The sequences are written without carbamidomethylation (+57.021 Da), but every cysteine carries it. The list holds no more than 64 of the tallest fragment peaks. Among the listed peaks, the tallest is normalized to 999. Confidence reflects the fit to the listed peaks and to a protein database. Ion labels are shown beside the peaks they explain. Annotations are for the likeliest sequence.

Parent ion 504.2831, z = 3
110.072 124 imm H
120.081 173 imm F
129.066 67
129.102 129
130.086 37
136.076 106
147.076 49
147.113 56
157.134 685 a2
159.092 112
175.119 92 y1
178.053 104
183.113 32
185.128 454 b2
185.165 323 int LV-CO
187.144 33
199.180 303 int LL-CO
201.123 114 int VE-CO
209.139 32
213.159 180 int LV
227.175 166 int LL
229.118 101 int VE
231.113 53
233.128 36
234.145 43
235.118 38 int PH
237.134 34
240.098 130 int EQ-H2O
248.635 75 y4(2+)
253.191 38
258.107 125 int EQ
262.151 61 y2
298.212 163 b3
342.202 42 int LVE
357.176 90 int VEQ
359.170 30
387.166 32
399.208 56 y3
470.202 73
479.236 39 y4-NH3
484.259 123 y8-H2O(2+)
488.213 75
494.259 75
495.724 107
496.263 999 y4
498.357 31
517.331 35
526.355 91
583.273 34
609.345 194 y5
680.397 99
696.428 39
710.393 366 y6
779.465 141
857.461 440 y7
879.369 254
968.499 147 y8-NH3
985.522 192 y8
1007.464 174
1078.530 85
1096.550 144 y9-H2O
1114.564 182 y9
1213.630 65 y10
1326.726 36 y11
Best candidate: ALLVEQFTLPHSR - 99%
Modified residues: none | Elemental formula: C69H111N19O19 | From protein: FAD dependent oxidoreductase domain-containing protein (NEMVEDRAFT_v1g163554, A7RWL6) | Position in protein: 32-44 | Neutral mass: 1509.827 Da

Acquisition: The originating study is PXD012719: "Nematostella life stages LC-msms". The sample material stems from Nematostella vectensis. Protein digestion was performed with trypsin. Measured on Q Exactive. Fragment peaks have been charge-reduced to 1+ wherever their charge could be determined.